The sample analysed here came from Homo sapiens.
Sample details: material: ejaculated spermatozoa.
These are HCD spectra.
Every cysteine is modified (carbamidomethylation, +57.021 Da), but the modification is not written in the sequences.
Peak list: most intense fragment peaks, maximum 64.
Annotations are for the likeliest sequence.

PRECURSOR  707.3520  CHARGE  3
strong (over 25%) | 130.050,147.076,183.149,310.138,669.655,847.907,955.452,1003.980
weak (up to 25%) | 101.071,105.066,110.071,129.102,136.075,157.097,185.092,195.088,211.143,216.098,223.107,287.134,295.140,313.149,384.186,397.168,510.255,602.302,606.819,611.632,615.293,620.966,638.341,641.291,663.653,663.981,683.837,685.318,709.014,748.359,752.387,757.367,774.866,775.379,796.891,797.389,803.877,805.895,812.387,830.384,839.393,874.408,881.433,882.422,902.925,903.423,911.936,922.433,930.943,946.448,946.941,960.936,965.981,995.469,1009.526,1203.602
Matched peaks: 147.076 is y1+ +Q | 310.138 is y2+ +Y | 397.168 is y3+ +S | 510.255 is y4+ +I | 752.387 is y6+ +NK | 881.433 is y7+ +E | 1009.526 is y8+ +K | 1203.602 is y10+ +GH | 602.302 is y10++ | 683.837 is y11++ +Y | 748.359 is y12++ +E | 812.387 is y13++ +Q | 847.907 is y14++ +A | 911.936 is y15++ +Q | 955.452 is y16++ +S | 1003.980 is y17++ +P | 669.655 is y17+++ | 211.143 is b2+ +IP | 805.895 is b14++ | 130.050 is y1-NH3+ | 803.877 is y13-NH3++ | 839.393 is y14-NH3++ | 902.925 is y15-H2O++ | 903.423 is y15-NH3++ | 946.448 is y16-H2O++ | 946.941 is y16-NH3++ | 995.469 is y17-NH3++ | 796.891 is b14-H2O++ | 797.389 is b14-NH3++ | 183.149 is a2+ | 157.097 is int(PS-CO) | 185.092 is int(PS) | 195.088 is int(GH) | 216.098 is int(SQ) | 287.134 is int(SQA) | 295.140 is int(PSQ-H2O) | 313.149 is int(PSQ) | 384.186 is int(PSQA) | 101.071 is immonium Q | 110.071 is immonium H | 136.075 is immonium Y
Candidate: IPSQAQEYGHKENKISYQ
ID confidence: high
Runners-up: -
Share of listed intensity explained: 80%
Cleavages seen: 15 of 17
From protein: Semenogelin-2 (SEMG2, Q02383)
Position in protein: 392-409
Measured neutral mass: 2119.034 Da